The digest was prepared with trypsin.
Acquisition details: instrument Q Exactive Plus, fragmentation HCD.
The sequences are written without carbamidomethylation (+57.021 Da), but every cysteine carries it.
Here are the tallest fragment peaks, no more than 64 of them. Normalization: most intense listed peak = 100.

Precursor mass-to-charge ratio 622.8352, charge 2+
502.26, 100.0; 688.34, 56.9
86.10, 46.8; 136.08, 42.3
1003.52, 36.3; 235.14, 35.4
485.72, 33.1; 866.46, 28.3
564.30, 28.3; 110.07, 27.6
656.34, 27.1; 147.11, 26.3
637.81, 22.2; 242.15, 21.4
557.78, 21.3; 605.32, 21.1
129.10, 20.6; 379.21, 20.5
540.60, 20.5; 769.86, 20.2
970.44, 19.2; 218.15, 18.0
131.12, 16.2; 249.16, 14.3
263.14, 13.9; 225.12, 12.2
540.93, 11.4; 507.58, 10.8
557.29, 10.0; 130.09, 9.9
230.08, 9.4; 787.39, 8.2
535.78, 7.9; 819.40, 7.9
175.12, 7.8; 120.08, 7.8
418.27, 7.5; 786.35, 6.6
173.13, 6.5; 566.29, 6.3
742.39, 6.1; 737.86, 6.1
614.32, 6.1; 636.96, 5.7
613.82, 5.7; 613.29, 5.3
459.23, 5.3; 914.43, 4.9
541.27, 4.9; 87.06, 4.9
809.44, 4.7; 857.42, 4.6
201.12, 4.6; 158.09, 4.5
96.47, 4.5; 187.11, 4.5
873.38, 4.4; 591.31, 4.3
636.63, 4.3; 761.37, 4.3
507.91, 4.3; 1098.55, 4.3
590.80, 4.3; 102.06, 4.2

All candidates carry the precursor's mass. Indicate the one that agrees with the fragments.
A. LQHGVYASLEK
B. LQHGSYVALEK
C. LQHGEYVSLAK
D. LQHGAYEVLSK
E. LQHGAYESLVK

The answer is C. Looking at matched b and y ions, we get 9 for A, 9 for B, 11 for C, 9 for D and 9 for E.

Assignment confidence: 99%
Matched peaks:
147.11,y1
218.15,y2
418.27,y4
809.44,y7
866.46,y8
1003.52,y9
502.26,y9^2
566.29,y10^2
242.15,b2
379.21,b3
914.43,b8
129.10,y1-18
130.09,y1-17
201.12,y2-17
557.29,y10-18^2
557.78,y10-17^2
225.12,b2-17
541.27,b10-17^2
614.32,precursor-17^2
187.11,VS internal
235.14,YV-28 internal
263.14,YV internal
86.10,immonium L/I
102.06,immonium E
110.07,immonium H
136.08,immonium Y